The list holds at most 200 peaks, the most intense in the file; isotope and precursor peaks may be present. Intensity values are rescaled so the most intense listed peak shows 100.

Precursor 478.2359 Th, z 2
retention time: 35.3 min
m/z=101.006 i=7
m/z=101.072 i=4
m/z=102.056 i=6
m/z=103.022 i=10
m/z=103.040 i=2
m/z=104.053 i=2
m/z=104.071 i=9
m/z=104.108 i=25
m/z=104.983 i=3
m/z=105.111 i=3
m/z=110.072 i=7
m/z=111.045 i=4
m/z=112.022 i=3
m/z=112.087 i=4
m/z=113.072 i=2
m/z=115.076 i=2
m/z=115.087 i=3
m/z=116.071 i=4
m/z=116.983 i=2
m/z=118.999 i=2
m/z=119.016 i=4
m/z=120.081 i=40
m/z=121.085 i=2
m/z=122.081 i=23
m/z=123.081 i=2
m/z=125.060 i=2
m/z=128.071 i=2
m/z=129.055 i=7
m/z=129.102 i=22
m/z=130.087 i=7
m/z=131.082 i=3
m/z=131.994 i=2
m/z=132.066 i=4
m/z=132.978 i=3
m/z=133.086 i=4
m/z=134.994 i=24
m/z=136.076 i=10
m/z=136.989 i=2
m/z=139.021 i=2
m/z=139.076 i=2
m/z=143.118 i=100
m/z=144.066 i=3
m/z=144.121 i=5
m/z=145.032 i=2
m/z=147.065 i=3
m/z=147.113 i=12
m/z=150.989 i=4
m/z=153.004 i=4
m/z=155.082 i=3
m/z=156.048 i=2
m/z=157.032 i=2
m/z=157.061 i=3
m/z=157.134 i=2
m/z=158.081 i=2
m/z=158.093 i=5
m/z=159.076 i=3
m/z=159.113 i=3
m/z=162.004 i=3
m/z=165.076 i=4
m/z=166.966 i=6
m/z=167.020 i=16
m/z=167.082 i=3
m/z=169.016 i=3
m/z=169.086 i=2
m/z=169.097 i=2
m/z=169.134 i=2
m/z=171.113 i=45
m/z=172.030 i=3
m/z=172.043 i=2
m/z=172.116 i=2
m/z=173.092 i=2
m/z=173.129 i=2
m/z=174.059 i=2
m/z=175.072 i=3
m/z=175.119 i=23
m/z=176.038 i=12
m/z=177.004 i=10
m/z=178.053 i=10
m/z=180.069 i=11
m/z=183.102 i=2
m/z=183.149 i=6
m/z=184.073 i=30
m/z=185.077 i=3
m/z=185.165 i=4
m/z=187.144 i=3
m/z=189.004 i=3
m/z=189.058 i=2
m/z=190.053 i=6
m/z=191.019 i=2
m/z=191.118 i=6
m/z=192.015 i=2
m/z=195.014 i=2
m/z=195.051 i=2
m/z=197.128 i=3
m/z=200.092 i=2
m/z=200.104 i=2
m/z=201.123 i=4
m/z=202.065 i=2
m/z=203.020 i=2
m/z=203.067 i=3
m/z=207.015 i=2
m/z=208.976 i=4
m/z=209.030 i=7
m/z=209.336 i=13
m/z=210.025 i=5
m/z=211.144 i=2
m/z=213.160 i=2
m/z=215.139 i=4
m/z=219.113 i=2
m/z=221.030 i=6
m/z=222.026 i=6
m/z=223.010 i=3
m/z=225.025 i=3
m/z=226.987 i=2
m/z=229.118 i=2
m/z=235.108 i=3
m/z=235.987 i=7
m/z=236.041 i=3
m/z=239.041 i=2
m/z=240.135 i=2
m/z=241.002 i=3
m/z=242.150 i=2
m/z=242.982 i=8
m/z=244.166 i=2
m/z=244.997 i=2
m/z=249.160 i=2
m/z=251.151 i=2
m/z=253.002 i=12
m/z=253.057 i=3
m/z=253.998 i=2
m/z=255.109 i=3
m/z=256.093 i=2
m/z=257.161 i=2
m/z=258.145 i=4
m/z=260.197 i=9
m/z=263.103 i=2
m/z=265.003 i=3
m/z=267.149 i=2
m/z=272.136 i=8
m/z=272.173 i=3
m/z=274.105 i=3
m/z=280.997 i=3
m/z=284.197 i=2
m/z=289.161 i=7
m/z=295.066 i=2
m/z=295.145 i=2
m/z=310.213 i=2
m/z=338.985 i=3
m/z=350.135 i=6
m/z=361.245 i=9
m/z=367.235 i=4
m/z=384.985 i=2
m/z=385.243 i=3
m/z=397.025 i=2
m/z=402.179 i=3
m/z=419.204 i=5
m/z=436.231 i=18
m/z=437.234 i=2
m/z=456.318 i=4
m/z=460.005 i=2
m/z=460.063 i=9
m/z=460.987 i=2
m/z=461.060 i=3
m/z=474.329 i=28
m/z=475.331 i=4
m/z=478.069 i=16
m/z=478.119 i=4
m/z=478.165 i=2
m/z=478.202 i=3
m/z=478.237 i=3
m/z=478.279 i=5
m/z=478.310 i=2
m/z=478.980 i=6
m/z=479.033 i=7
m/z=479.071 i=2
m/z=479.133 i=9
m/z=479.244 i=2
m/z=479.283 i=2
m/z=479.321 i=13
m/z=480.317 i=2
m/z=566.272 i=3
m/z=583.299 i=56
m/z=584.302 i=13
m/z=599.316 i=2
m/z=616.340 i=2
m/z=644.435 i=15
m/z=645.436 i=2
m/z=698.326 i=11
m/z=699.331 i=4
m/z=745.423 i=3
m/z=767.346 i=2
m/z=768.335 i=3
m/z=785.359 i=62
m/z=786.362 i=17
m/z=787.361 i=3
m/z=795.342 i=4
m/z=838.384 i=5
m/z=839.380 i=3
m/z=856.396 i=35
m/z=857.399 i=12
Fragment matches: 112.087 (immonium R-NH3), 120.081 (immonium F), 121.085 (immonium F isotope), 131.082 (int(AS-CO)), 143.118 (a2), 144.121 (a2 isotope), 158.093 (y1-NH3), 159.076 (int(AS)), 171.113 (b2), 172.116 (b2 isotope), 175.072 (int(SD-CO)), 175.119 (y1), 203.067 (int(SD)), 235.108 (int(DF-CO)), 240.135 (b3-H2O), 256.093 (int(ASD-H2O)), 258.145 (b3), 263.103 (int(DF)), 267.149 (int(FF-CO)), 272.136 (y2-NH3), 274.105 (int(ASD)), 289.161 (y2), 295.145 (int(FF)), 350.135 (int(SDF)), 419.204 (y3-NH3), 436.231 (y3), 437.234 (y3 isotope), 478.237 (precursor²⁺), 566.272 (y4-NH3), 583.299 (y4), 584.302 (y4 isotope), 698.326 (y5), 699.331 (y5 isotope), 767.346 (y6-H2O), 768.335 (y6-NH3), 785.359 (y6), 786.362 (y6 isotope), 787.361 (y6 2nd isotope), 838.384 (y7-H2O), 856.396 (y7), 857.399 (y7 isotope)
Proposed peptide: VASDFFNR
Certainty: 99%
PTMs: none | Mass error: +1.4 ppm | Cleavages seen: 7 of 7 | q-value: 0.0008 | Measured neutral mass: 954.457 Da | Order not shown by the fragments: none

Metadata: The sample under study is from Macrostomum lignano. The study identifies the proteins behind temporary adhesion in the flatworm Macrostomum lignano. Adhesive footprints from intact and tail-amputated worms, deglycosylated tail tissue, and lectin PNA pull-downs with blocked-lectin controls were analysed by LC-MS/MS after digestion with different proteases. Recorded for this sample: strain: DV1. The proteins were cleaved with trypsin. The spectra come from Q Exactive, and fragmentation was by HCD.